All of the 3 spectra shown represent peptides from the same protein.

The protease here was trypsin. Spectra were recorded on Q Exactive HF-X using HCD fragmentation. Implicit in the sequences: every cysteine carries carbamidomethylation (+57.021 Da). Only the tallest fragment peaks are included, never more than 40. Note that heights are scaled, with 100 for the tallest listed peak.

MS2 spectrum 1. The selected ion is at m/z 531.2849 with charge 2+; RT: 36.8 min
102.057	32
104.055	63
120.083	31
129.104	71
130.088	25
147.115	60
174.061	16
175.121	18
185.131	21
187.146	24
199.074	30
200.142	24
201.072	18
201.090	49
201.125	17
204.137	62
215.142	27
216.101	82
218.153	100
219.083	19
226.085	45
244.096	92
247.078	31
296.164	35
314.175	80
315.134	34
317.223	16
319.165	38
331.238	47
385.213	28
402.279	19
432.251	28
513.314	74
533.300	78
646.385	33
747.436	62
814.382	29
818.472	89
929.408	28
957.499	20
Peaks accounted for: 147.115 = y1; 204.137 = y2; 319.165 = y3; 432.251 = y4; 533.300 = y5; 646.385 = y6; 747.436 = y7; 818.472 = y8; 244.096 = b2; 315.134 = b3; 129.104 = y1-H2O; 130.088 = y1-NH3; 226.085 = b2-H2O; 216.101 = a2; 187.146 = internal TI-CO; 201.090 = internal EA; 215.142 = internal TI; 102.057 = immonium E
ID: NEATITLDGK
How sure: very high

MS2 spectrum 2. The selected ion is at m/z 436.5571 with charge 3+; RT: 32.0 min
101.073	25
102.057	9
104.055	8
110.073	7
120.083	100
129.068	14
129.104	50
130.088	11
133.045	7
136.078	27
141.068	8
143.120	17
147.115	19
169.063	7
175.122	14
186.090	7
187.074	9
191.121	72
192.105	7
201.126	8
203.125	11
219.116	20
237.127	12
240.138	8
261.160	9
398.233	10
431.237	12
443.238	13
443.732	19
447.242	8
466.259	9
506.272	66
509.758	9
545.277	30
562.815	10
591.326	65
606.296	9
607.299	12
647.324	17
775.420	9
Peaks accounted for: 147.115 = y1; 261.160 = y2; 447.242 = y3; 647.324 = y5; 775.420 = y6; 509.758 = y8²⁺; 545.277 = y9²⁺; 219.116 = b2; 129.104 = y1-H2O; 130.088 = y1-NH3; 443.238 = y7-H2O²⁺; 443.732 = y7-NH3²⁺; 191.121 = a2; 187.074 = internal AD; 101.073 = immonium Q; 102.057 = immonium E; 120.083 = immonium F
ID: AFADQKAEWNK
How sure: very high

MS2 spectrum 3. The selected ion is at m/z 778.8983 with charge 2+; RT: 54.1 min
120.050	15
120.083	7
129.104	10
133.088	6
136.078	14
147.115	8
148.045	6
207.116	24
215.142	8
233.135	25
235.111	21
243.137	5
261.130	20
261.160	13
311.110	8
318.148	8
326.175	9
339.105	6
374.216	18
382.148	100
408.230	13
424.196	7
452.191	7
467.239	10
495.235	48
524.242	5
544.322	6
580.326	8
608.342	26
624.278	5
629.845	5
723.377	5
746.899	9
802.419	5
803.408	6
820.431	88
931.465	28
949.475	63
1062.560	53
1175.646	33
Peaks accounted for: 147.115 = y1; 261.160 = y2; 408.230 = y3; 723.377 = y6; 820.431 = y7; 949.475 = y8; 1062.560 = y9; 1175.646 = y10; 235.111 = b2; 382.148 = b3; 495.235 = b4; 129.104 = y1-H2O; 802.419 = y7-H2O; 803.408 = y7-NH3; 931.465 = y8-H2O; 318.148 = b3-CH4SO; 544.322 = b5-CH4SO; 207.116 = a2; 467.239 = a4; 746.899 = parent-CH4SO²⁺; 215.142 = internal IE-CO; 233.135 = internal M[Oxidation]L-CO; 243.137 = internal IE; 261.130 = internal M[Oxidation]L; 311.110 = internal YM[Oxidation]; 326.175 = internal PDL; 374.216 = internal M[Oxidation]LI; 424.196 = internal YM[Oxidation]L; 120.083 = immonium F; 136.078 = immonium Y
ID: AYM[Oxidation]LIEPDLSFNK
How sure: very high

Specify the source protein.
Phosphoenolpyruvate-protein phosphotransferase (ptsP, A0A5F0N0H4, Carnobacterium divergens).

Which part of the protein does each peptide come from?
AYMLIEPDLSFNK (19-31), AFADQKAEWNK (247-257), NEATITLDGK (260-269).

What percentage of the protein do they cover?
They account for 34 of the protein's 573 residues (6%).